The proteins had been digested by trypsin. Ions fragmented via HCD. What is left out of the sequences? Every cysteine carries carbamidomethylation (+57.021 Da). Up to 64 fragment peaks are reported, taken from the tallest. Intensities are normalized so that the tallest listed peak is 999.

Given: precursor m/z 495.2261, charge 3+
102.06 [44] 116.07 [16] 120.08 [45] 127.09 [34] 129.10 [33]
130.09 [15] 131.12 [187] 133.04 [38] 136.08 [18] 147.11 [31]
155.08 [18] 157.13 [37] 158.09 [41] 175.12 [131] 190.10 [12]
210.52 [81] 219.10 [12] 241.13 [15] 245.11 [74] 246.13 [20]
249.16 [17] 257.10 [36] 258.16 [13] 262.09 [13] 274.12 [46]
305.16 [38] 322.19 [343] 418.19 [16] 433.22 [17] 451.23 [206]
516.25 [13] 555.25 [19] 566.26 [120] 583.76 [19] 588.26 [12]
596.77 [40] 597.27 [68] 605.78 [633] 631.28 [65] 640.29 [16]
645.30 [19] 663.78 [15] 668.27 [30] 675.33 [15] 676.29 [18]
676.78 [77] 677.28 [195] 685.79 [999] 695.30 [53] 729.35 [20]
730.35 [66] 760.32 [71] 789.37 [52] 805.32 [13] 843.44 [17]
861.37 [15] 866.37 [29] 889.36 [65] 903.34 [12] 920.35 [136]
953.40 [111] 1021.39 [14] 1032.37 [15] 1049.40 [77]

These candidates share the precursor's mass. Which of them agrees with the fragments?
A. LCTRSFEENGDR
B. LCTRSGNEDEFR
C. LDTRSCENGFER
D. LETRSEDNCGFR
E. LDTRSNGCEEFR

B, i.e. LCTRSGNEDEFR. Matched b and y ion counts: 7 for A, 13 for B, 3 for C, 3 for D and 4 for E.

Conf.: 99%
Marked peaks: y1 +R = 175.12 | y2 +F = 322.19 | y3 +E = 451.23 | y4 +D = 566.26 | y5 +E = 695.30 | y7 +GN = 866.37 | y8 +S = 953.40 | y9²⁺ +R = 555.25 | y10²⁺ +T = 605.78 | y11²⁺ +C = 685.79 | b2 +LC = 274.12 | b6 = 675.33 | b7 +N = 789.37 | y1-NH3 = 158.09 | y2-NH3 = 305.16 | y3-H2O = 433.22 | y10-H2O²⁺ = 596.77 | y10-NH3²⁺ = 597.27 | y11-H2O²⁺ = 676.78 | a2 = 246.13 | int. TR = 258.16 | int. CT = 262.09 | int. CTR = 418.19 | imm E = 102.06 | imm F = 120.08 | imm C(cam) = 133.04